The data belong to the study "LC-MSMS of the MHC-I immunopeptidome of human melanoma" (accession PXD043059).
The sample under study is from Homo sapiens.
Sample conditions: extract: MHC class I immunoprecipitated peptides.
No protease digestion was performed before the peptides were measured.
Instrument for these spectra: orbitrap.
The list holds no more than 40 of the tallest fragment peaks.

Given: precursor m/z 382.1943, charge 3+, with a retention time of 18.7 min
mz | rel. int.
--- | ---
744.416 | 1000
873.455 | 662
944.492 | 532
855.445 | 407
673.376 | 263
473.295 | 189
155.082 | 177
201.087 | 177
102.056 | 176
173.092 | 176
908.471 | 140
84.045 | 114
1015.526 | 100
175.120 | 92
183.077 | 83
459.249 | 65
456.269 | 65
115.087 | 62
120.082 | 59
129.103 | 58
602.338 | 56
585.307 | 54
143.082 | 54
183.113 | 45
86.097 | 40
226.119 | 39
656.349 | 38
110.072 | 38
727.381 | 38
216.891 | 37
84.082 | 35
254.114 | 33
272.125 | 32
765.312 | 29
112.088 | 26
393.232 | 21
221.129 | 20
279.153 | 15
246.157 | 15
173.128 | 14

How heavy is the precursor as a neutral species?
1143.561 Da, which is the difference m/z − 1.00728 multiplied by 3.

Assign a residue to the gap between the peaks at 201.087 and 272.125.
The spacing of 71.038 matches alanine (A), whose residue mass is 71.037.

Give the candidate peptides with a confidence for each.
EAAEAAEARAR (very strong, 99%)

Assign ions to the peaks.
84.045 (imm E-H2O) | 102.056 (a1) | 112.088 (imm R-NH3) | 115.087 (int AA-CO) | 143.082 (int AA) | 173.092 (a2) | 175.120 (y1) | 183.077 (b2-H2O) | 201.087 (b2) | 246.157 (y2) | 254.114 (b3-H2O) | 272.125 (b3) | 456.269 (y4-NH3) | 473.295 (y4) | 585.307 (y5-NH3) | 602.338 (y5) | 656.349 (y6-NH3) | 673.376 (y6) | 727.381 (y7-NH3) | 744.416 (y7) | 855.445 (y8-H2O) | 873.455 (y8) | 944.492 (y9) | 1015.526 (y10)

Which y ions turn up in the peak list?
y1, y2, y4, y5, y6, y7, y8, y9 and y10.